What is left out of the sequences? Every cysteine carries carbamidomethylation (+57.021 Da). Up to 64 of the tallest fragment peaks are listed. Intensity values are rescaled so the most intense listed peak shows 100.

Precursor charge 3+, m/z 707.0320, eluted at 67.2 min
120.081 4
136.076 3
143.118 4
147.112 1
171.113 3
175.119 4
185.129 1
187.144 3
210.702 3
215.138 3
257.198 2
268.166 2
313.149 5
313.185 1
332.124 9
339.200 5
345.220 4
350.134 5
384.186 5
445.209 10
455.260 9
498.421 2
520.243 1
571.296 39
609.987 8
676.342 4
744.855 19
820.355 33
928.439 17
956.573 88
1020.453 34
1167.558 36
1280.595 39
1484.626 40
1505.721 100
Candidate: VAGTTALPQLFSLGYHQCR - 0.90
Elemental formula: C94H147N27O27S
Theoretical neutral mass: 2118.0680 Da
Backbone bonds with an ion: 7 of 18
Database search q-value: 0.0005
Precursor neutral mass: 2118.074 Da
Order not fixed by the main ion series: V1-A2, G3-L7, P8-Q9, S12-L13, G14-C18
Peak annotations:
  120.081 Imm-F
  136.076 Imm-Y
  143.118 a2
  171.113 b2
  175.119 y1
  185.129 int(AL)
  339.200 int(LPQ)
  744.855 y12-NH3 2+
  820.355 y6
  1020.453 y8
  1167.558 y9
  1280.595 y10
  1505.721 y12

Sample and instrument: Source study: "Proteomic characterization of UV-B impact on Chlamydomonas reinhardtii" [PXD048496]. The material is from Chlamydomonas reinhardtii. Protein cleavage by trypsin. Spectra from Q Exactive HF.